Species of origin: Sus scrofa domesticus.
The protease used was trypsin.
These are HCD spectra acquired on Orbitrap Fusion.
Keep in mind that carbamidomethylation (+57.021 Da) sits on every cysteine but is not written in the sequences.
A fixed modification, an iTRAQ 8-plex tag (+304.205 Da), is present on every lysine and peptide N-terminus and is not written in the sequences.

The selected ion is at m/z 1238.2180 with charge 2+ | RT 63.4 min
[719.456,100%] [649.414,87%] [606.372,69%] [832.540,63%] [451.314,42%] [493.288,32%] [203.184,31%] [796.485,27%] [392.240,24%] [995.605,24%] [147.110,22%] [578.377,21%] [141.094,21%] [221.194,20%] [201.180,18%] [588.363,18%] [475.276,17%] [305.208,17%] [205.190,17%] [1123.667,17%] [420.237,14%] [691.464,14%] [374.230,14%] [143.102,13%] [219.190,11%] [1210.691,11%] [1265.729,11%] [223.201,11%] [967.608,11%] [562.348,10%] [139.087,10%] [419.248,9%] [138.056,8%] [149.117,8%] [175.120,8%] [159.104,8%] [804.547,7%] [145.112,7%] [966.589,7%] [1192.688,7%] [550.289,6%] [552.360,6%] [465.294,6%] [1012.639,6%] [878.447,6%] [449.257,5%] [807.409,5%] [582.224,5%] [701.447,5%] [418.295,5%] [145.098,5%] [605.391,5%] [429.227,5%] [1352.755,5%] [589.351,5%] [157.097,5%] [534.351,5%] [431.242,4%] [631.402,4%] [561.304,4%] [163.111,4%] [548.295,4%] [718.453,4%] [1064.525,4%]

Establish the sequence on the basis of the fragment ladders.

Precursor record: m/z 1238.2180 | charge 2+ | neutral mass 2474.421 Da.

y series, read from the C-terminus, starting from water plus a proton (19.018):
y1 451.314: +432.296 = K(+304.21)
y2 552.360: +101.046 = T
y3 649.414: +97.054 = P
y4 796.485: +147.071 = F
y6 966.589: +170.104 = a gap that could be A + V, or G + L/I
y? 1265.729: +299.140 = an unread stretch
y? 1352.755: +87.026 = S
Intact peptide (MH+) less the final y ion: 1122.67 = an unread stretch

Series: b; read from: N-terminus; start: a proton (1.007):
b1 392.240: +391.233 = S with the terminal +304.21
b2 493.288: +101.048 = T
b3 606.372: +113.084 = L/I
b4 719.456: +113.084 = L/I
b5 832.540: +113.084 = L/I
b6 995.605: +163.065 = Y
b7 1123.667: +128.062 = Q
b8 1210.691: +87.024 = S

Reading, N- to C-terminus: STLLLYQS<299.140><170.104>FPTK (unresolved stretches are given as masses). I and L are not distinguished.

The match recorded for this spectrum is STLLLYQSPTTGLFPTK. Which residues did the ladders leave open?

PTT accounts for the 299.140 gap (calc. 299.148).
GL accounts for the 170.104 gap (calc. 170.106).
The peptide's calculated mass is 2474.425 Da.

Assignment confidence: 99%
Labelled peaks:
- 451.314: y1 +K
- 552.360: y2 +T
- 649.414: y3 +P
- 796.485: y4 +F
- 966.589: y6 +GL
- 1265.729: y9 +PTT
- 1352.755: y10 +S
- 392.240: b1 +S
- 493.288: b2 +T
- 606.372: b3 +L
- 719.456: b4 +L
- 832.540: b5 +L
- 995.605: b6 +Y
- 1123.667: b7 +Q
- 1210.691: b8 +S
- 534.351: y2-H2O
- 631.402: y3-H2O
- 475.276: b2-H2O
- 588.363: b3-H2O
- 701.447: b4-H2O
- 1192.688: b8-H2O
- 465.294: a2
- 578.377: a3
- 691.464: a4
- 804.547: a5
- 967.608: a6
- 305.208: cleaved tag